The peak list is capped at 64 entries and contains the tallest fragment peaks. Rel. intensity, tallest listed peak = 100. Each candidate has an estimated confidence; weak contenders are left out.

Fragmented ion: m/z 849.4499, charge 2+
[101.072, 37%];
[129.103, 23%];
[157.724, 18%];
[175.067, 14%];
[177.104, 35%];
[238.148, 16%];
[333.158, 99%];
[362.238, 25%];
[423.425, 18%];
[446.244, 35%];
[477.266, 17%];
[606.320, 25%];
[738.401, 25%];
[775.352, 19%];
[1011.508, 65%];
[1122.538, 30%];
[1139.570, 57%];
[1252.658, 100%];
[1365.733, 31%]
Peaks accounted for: y3 (362.238), y4 (477.266), y5 (606.320), y8 (1011.508), y9 (1139.570), y10 (1252.658), y11 (1365.733), b3 (333.158), b4 (446.244), y1-H2O (129.103), y9-NH3 (1122.538), y12-H2O++ (738.401), a2 (177.104), imm(Q) (101.072)
Best hit: GFQLLQYLEEDSKK, probability 0.99
Modifications: none; Chemical formula: C77H120N18O25; Theoretical neutral mass: 1696.8672 Da; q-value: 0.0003; From protein: Adenylyl-sulfate reductase subunit alpha (aprA, A0A4P6HRV0); Neutral mass: 1696.885 Da; Specificity: one end was not made by the enzyme; Residues the ladder does not order: G1-Q3, Y7-E9, S12-K14

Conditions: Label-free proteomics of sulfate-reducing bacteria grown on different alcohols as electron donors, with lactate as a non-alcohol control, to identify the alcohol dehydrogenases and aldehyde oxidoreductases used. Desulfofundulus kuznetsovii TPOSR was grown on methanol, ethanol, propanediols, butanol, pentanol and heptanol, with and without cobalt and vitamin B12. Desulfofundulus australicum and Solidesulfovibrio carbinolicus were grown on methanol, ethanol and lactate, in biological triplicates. Cleaved with trypsin. Run on Orbitrap Exploris 480, fragmented with HCD.